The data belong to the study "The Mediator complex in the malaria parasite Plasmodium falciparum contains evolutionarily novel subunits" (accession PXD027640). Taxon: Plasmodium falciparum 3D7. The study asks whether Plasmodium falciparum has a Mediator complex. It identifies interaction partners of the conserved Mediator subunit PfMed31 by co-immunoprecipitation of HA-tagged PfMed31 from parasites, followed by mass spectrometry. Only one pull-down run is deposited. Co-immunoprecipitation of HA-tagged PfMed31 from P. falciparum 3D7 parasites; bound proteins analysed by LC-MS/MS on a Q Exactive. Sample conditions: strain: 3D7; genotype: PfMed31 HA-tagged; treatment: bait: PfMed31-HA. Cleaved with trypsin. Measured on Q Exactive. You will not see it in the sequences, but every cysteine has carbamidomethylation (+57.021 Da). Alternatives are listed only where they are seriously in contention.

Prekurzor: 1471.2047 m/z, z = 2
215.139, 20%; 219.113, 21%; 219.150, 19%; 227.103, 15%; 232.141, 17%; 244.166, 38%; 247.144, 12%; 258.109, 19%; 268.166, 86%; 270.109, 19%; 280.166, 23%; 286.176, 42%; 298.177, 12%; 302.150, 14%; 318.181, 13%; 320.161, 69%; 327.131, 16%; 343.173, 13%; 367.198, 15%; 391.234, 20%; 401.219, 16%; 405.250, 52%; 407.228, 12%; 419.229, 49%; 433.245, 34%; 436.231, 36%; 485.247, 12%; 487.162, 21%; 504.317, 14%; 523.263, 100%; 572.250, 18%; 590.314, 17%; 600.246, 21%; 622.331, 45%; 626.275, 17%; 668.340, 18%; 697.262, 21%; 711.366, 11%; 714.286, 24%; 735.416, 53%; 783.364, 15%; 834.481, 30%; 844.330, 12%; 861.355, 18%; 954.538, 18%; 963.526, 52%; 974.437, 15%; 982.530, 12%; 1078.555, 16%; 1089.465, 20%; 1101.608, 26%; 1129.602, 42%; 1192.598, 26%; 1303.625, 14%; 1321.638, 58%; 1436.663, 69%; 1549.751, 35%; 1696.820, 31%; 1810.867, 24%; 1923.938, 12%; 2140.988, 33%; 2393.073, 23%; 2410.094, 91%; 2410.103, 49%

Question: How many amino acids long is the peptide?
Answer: The peptide is 27 residues long.

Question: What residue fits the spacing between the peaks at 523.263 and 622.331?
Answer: Gap: 99.068 | Match: valine (V) | Residue mass: 99.068

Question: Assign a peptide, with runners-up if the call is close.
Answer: ITAFVPGDGCLNFIDENDEVLVSGFGR
Confidence: 0.99
Lower-ranked matches: none

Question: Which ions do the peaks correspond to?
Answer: 232.141 [y2], 436.231 [y4], 523.263 [y5], 622.331 [y6], 735.416 [y7], 834.481 [y8], 963.526 [y9], 1078.555 [y10], 1192.598 [y11], 1321.638 [y12], 1436.663 [y13], 1549.751 [y14], 1696.820 [y15], 1810.867 [y16], 1923.938 [y17], 2140.988 [y19], 2410.094 [y22], 215.139 [b2], 286.176 [b3], 433.245 [b4], 1303.625 [y12-H2O], 2393.073 [y22-NH3], 268.166 [b3-H2O], 405.250 [a4], 219.113 [int(AF)], 219.150 [int(FV-CO)], 247.144 [int(FV)], 270.109 [int(PGD)], 302.150 [int(TAF-H2O)], 318.181 [int(AFV)], 320.161 [int(TAF)], 327.131 [int(PGDG)], 401.219 [int(FVPG)], 419.229 [int(TAFV)], 487.162 [int(PGDGC)], 600.246 [int(PGDGCL)]

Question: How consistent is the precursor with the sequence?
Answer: Using the theoretical m/z of 1471.2055, one obtains an error of -0.5 ppm.

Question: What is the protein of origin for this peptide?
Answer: 40S ribosomal protein S23, putative (PF3D7_0306900, O97248), residues 83 to 109.

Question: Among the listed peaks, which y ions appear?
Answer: y2, y4, y5, y6, y7, y8, y9, y10, y11, y12, y13, y14, y15, y16, y17, y19 and y22.

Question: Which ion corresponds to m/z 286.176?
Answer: The peak at m/z 286.176 is the ion b3, which here means the first 3 residues (ITA), charge 1+.